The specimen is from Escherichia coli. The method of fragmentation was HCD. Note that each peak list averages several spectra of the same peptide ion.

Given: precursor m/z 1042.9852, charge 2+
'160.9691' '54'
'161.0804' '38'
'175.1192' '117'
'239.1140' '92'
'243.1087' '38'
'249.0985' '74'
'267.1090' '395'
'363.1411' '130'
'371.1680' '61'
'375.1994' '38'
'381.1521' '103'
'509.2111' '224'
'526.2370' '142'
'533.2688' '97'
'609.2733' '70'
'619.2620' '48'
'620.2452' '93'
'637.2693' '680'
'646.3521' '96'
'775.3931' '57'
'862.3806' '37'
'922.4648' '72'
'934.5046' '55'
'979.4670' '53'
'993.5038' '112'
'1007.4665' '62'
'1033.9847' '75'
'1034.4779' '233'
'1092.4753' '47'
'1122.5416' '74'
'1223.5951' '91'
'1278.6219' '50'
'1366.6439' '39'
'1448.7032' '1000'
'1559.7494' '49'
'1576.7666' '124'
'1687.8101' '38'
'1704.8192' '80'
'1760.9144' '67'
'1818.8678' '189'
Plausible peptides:
1. HENQQPQTEAFELSAAER [0.99]
Calculated mass: 2083.9559 Da
Matched intensity: 88%
Bonds covered: 13 of 17
Protein match: NADH-quinone oxidoreductase subunit E (nuoE, P0AFD1)
Position in protein: 2-19
Protein's organism: Escherichia coli
Order taken from the database: H1-E2, P6-Q7, S14-A15, A16-E17
Matched peaks:
'160.9691' '54' ?
'161.0804' '38' ?
'175.1192' '117' y1
'239.1140' '92' a2
'243.1087' '38' int NQ
'249.0985' '74' b2-H2O
'267.1090' '395' b2
'363.1411' '130' b3-H2O
'371.1680' '61' int NQQ
'375.1994' '38' y3
'381.1521' '103' b3
'509.2111' '224' b4
'526.2370' '142' ?
'533.2688' '97' y5
'609.2733' '70' a5
'619.2620' '48' b5-H2O
'620.2452' '93' b5-NH3
'637.2693' '680' b5
'646.3521' '96' y6
'775.3931' '57' y7
'862.3806' '37' b7
'922.4648' '72' y8
'934.5046' '55' ?
'979.4670' '53' ?
'993.5038' '112' y9
'1007.4665' '62' ?
'1033.9847' '75' p-H2O^2+
'1034.4779' '233' p-NH3^2+
'1092.4753' '47' b9
'1122.5416' '74' y10
'1223.5951' '91' y11
'1278.6219' '50' ?
'1366.6439' '39' ?
'1448.7032' '1000' y13
'1559.7494' '49' y14-NH3
'1576.7666' '124' y14
'1687.8101' '38' ?
'1704.8192' '80' y15
'1760.9144' '67' ?
'1818.8678' '189' y16